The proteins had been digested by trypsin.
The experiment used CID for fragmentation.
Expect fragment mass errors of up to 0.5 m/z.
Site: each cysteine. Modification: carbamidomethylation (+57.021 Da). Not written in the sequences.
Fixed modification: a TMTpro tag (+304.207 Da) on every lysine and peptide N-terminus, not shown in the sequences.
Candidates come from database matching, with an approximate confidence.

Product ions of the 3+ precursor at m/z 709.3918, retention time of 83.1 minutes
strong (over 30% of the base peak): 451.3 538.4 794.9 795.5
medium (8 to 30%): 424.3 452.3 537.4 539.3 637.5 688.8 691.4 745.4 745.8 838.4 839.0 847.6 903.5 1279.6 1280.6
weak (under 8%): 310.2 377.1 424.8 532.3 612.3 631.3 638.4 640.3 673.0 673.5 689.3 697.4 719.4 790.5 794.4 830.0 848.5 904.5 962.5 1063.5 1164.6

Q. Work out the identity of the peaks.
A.
- y5(2+), 424.3
- y1, 451.3
- y1 13C, 452.3
- y2, 538.4
- y2 13C, 539.3
- y8(2+), 612.3
- b9-H2O(2+), 631.3
- y3, 637.5
- y3 13C, 638.4
- b9(2+), 640.3
- b10(2+), 688.8
- a4, 691.4
- b4, 719.4
- b11(2+), 745.4
- b5, 790.5
- b12(2+), 794.9
- y5, 847.6
- y5 13C, 848.5
- b6, 903.5
- b6 13C, 904.5
- y6, 962.5
- b7, 1063.5
- b8, 1164.6
- b9, 1279.6
- b9 13C, 1280.6

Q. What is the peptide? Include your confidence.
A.
1) EVGEAICTDPLVSK 0.99

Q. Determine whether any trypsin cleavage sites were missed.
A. Missed sites: 0.

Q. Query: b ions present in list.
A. b4, b5, b6, b7, b8, b9, b10, b11 and b12.

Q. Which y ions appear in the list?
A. y1, y2, y3, y5, y6 and y8.

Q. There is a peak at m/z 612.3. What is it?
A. It is y8(2+) at m/z 612.3: the last 8 residues (CTDPLVSK), charge 2+.